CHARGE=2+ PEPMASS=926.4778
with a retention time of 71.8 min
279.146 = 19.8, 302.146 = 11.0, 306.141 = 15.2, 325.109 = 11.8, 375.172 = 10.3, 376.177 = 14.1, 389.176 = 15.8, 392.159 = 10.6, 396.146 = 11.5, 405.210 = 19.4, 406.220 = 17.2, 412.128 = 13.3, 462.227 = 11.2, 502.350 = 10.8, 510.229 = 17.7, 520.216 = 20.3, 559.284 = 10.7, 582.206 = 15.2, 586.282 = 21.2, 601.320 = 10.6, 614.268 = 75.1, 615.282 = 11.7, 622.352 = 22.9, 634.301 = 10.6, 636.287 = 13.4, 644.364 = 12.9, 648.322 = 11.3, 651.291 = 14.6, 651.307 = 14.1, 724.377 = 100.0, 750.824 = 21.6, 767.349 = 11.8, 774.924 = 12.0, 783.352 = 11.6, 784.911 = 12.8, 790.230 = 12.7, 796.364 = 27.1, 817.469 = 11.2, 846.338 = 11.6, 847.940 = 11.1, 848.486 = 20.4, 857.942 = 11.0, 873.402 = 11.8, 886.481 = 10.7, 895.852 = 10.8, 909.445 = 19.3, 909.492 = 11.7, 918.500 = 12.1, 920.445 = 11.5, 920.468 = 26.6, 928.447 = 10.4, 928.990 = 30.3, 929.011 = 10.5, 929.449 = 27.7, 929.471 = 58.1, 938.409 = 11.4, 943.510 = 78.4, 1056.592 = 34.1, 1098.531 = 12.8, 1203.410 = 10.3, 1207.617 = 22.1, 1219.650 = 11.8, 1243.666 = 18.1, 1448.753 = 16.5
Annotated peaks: 644.364 -> y6, 886.481 -> y8, 943.510 -> y9, 1056.592 -> y10, 1219.650 -> y11, 724.377 -> y13^2+, 306.141 -> b3, 405.210 -> b4, 796.364 -> b7, 909.445 -> b8, 601.320 -> y11-H2O^2+, 615.282 -> b6-H2O, 392.159 -> int PMY
Interpretation: TGFVPMYIGEISPTALR (prob. 90%)
Modifications: none | Mass error: -10.3 ppm | Precursor neutral mass: 1850.941 Da

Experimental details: Sample details: organism: Macaca fascicularis; material: sperm. Protease: trypsin. Acquisition instrument: timsTOF Pro.